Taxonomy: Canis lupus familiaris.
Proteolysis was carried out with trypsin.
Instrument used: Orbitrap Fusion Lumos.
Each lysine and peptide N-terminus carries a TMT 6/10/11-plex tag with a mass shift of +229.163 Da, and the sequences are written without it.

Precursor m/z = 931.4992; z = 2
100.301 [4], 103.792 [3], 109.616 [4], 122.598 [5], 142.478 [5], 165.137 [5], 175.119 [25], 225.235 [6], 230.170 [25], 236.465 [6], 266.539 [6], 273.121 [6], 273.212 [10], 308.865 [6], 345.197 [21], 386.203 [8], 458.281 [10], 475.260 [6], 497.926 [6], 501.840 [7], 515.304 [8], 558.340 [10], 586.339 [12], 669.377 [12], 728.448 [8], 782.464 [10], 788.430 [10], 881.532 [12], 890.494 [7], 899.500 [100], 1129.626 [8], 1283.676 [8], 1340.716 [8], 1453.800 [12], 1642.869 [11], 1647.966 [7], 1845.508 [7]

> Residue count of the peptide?
15 residues in total.

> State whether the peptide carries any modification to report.
Yes: oxidation on M5.

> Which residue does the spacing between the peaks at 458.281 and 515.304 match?
Delta = 57.023; match: glycine (G) (residue mass 57.021).

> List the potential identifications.
DLGAM(+15.99)IVEQGTVLDR
Match confidence: 99%

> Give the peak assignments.
175.12 [y1]; 788.43 [y7]; 1129.63 [y10]; 345.20 [b1]; 458.28 [b2]; 515.30 [b3]; 586.34 [b4]; 273.12 [y2-NH3]; 386.20 [y3-NH3]; 1340.72 [y13-CH4SO]; 1453.80 [y14-CH4SO]; 669.38 [b5-CH4SO]; 782.46 [b6-CH4SO]; 881.53 [b7-CH4SO]; 899.50 [parent-CH4SO^2+]; 230.17 [cleaved tag]

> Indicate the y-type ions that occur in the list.
y1, y7 and y10.

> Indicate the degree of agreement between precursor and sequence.
By calculation the m/z is 931.4982, which means an error of +1.1 ppm.

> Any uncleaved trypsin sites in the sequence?
No site was missed.

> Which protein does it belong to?
Syntaxin-16 (STX16, A0A8C0T098), residues 489 to 503.